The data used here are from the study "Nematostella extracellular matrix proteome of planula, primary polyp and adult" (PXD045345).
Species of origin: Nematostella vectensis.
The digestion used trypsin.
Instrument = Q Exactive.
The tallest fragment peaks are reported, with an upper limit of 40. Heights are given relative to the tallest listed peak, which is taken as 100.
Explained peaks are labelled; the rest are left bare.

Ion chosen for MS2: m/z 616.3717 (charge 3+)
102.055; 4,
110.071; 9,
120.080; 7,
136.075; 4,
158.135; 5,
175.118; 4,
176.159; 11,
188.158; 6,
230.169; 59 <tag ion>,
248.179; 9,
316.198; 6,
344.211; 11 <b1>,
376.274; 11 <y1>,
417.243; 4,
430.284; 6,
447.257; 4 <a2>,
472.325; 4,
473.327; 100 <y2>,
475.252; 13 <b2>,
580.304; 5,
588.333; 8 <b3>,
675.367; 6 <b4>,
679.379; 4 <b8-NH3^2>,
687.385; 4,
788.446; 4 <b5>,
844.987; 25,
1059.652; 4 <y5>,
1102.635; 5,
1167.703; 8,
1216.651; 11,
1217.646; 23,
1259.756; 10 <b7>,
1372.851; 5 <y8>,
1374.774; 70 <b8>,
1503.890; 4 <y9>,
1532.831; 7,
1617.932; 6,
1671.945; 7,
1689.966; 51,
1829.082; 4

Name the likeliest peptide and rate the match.
[+229.1629]-NMLSLNK[+229.1629]DPK[+229.1629], probability 0.99

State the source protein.
Integrin beta (NEMVEDRAFT_v1g80868, A7RGD5), residues 189 to 198.

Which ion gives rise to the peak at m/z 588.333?
At m/z 588.333: b3, corresponding to the first 3 residues (NML), charge 1+.

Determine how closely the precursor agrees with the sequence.
We calculate m/z 616.3724, so the error is -1.2 ppm.